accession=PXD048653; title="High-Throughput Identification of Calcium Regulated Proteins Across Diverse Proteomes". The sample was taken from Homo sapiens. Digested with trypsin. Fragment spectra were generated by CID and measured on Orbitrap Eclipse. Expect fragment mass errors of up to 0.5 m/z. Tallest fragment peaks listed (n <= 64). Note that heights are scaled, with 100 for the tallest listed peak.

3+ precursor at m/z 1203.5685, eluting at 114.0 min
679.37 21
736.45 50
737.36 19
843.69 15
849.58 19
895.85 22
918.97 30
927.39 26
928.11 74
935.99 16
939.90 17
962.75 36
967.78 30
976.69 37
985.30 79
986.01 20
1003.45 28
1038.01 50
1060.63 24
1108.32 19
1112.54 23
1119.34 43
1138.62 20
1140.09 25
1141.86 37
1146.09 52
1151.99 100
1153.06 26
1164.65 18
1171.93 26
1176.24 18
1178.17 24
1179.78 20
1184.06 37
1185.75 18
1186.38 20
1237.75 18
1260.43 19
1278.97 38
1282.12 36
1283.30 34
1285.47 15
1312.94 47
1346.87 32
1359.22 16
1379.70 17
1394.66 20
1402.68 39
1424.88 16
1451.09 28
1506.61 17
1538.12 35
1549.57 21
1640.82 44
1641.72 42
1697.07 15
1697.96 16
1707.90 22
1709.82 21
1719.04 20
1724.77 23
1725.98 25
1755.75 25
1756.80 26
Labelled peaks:
- 985.30: y16 2+
- 1640.82: b12
- 1641.72: b12 iso1
- 927.39: y15 2+
- 1756.80: b13 iso1
- 1755.75: b13
- 1724.77: y14
- 1394.66: b10
- 1108.32: y18 2+
- 849.58: b5
- 1176.24: b17 2+
- 1506.61: b23 2+
Hits:
- [TMTpro]-QLSESESSLEMDDERYFNEMSAQGLRPR	good, 90%
Modifications: a TMTpro tag on the N-terminus; Molecular formula: C144[13C]7H239N41[15N]2O55S2; Share of listed intensity explained: 19%; Species: Homo sapiens; Precursor neutral mass: 3607.684 Da